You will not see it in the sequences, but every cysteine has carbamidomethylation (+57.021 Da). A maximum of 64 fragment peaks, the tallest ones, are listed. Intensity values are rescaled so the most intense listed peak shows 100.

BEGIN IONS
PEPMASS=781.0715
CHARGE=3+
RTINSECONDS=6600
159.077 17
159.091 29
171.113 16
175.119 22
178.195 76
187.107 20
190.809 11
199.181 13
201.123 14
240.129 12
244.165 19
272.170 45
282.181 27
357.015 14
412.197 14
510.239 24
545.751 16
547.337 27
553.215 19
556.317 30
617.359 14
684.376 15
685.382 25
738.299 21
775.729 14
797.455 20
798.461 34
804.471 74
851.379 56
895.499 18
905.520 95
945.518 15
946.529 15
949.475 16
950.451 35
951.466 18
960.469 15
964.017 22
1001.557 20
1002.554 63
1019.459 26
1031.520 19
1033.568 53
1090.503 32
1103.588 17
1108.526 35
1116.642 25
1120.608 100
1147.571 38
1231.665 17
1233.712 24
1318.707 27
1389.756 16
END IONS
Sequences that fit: {"NDWHGGAIVSALSQTGSLFKPR": "high, 99%"}
Modifications: none
Share of listed intensity explained: 54%
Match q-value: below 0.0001
Protein's organism: Homo sapiens
Interpreted peaks: 175.119: y(1) +R | 272.170: y(2) +P | 547.337: y(4) +FK | 804.471: y(7) +GSL | 905.520: y(8) +T | 1033.568: y(9) +Q | 1120.608: y(10) +S | 1233.712: y(11) +L | 617.359: y(11)++ | 553.215: b(4) | 738.299: b(7) +GGA | 851.379: b(8) +I | 950.451: b(9) +V | 1108.526: b(11) +SA | 1103.588: y(10)-NH3 | 1019.459: b(10)-H2O | 510.239: b(10)-H2O++ | 1090.503: b(11)-H2O | 545.751: b(11)-H2O++ | 159.077: int. SA | 187.107: int. VS | 201.123: int. LS | 159.091: immonium W

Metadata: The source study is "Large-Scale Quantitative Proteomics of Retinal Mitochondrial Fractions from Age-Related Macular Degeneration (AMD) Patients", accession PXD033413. Sampled organism(s): Homo sapiens. Enzyme used for proteolysis: trypsin. Data were collected on Orbitrap Fusion Lumos.